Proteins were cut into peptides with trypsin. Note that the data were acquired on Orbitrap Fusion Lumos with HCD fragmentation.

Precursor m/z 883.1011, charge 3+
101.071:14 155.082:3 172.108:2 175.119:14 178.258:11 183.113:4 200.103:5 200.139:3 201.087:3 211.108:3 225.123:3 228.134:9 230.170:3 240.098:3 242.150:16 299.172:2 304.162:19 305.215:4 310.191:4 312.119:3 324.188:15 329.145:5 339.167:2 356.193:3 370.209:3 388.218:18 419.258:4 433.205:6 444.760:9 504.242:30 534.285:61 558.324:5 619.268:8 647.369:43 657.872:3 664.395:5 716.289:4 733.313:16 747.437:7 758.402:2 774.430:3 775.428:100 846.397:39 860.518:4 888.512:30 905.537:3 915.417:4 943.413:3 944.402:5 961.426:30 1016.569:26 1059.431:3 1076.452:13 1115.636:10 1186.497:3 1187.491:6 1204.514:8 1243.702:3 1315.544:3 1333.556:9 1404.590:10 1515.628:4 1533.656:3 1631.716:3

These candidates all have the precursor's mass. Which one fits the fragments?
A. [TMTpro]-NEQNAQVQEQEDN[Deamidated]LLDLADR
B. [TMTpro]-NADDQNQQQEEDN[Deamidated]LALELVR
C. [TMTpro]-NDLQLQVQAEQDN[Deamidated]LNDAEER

The answer is C. Matched b and y ions stand at 2 for A, 2 for B and 21 for C.

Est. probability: 0.99
Labelled peaks:
ion	m/z
y1	175.119
y2	304.162
y3	433.205
y4	504.242
y5	619.268
y6	733.313
y7	846.397
y8	961.426
y9	1076.452
y10	1204.514
y11	1333.556
y12	1404.590
y14	1631.716
b1	419.258
b2	534.285
b3	647.369
b4	775.428
b5	888.512
b6	1016.569
b7	1115.636
b8	1243.702
y6-NH3	716.289
y8-H2O	943.413
y8-NH3	944.402
y9-NH3	1059.431
y10-H2O	1186.497
y10-NH3	1187.491
y11-H2O	1315.544
y13-NH3	1515.628
b4-NH3	758.402
a4	747.437
a5	860.518
QA-CO internal	172.108
QA internal	200.103
QV-CO internal	200.139
AE internal	201.087
QV internal	228.134
LQ internal	242.150
VQA internal	299.172
QAE internal	329.145
QVQ internal	356.193
QLQ internal	370.209
immonium Q	101.071
cleaved tag	305.215